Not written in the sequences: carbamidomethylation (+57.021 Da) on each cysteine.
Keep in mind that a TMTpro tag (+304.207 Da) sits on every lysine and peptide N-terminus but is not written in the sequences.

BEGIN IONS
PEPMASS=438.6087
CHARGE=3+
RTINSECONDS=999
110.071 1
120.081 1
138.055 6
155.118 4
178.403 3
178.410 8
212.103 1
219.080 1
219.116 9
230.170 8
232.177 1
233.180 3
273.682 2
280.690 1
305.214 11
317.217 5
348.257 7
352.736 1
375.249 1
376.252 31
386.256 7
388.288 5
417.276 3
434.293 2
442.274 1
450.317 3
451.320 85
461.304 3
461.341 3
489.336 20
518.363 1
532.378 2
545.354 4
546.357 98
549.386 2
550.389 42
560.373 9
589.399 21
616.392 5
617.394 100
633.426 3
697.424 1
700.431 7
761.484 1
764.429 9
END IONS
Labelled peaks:
451.32  y1
550.39  y2
697.42  y3
376.25  b1
489.34  b2
546.36  b3
617.39  b4
764.43  b5
434.29  y1-NH3
532.38  y2-H2O
633.43  y3-CH4SO
761.48  y5-CH4SO
700.43  b5-CH4SO
348.26  a1
461.34  a2
518.36  a3
589.40  a4
417.28  p-CH4SO 3+
219.08  internal AM[+15.9949]
305.21  cleaved tag
Possible sequences: {"ALGAM[+15.9949]VK": "99%"}
Taxon: Homo sapiens

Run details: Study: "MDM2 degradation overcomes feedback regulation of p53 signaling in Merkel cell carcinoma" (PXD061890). Organism(s): Homo sapiens. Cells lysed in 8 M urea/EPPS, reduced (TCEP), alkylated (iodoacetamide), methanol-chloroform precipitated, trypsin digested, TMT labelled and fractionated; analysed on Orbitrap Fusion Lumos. Proteolysis was carried out with trypsin. Fragmentation was carried out by HCD, with Orbitrap Fusion Lumos as the instrument.